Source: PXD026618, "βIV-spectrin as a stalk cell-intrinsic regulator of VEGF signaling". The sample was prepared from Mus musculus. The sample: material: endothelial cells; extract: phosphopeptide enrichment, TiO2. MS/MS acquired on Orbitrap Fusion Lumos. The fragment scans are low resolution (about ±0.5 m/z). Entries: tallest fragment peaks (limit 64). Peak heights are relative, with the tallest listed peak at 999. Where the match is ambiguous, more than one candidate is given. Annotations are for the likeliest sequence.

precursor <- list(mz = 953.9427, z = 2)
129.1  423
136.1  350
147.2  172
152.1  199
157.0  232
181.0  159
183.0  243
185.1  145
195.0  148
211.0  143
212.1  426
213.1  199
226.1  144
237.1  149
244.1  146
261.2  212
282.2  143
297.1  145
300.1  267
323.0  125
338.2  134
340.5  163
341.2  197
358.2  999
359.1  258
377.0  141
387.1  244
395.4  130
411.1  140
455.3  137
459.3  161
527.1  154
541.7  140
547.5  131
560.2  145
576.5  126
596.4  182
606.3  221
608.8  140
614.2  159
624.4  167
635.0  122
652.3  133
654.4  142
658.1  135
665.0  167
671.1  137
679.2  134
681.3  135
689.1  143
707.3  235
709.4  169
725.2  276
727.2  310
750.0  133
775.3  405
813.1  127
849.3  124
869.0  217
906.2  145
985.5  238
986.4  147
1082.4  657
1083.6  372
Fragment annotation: [(147.2, "y1"), (261.2, "y2"), (358.2, "y3"), (459.3, "y4"), (560.2, "y5"), (775.3, "y7"), (985.5, "y9"), (1082.4, "y10"), (211.0, "b2"), (129.1, "y1-H2O"), (341.2, "y3-NH3"), (576.5, "y11-H3PO4^2"), (727.2, "b8-H3PO4"), (359.1, "y3+i"), (986.4, "y9+i"), (1083.6, "y10+i")]
Peptide: LPSDSSAS[Phospho]PPLSQTTPNK
ID confidence: 85%
Next best: LPSDSS[Phospho]ASPPLSQTTPNK - 5%; LPS[Phospho]DSSASPPLSQTTPNK - 5%
Same sequence; the site is what is uncertain.
Elemental formula: C77H128N21O33P | From protein: Protein phosphatase EYA3 (Eya3, P97480) | Position in protein: 192-209 | Species: Mus musculus | Order not fixed by the main ion series: L1-P2, S3-S8, P10-L11, S12-Q13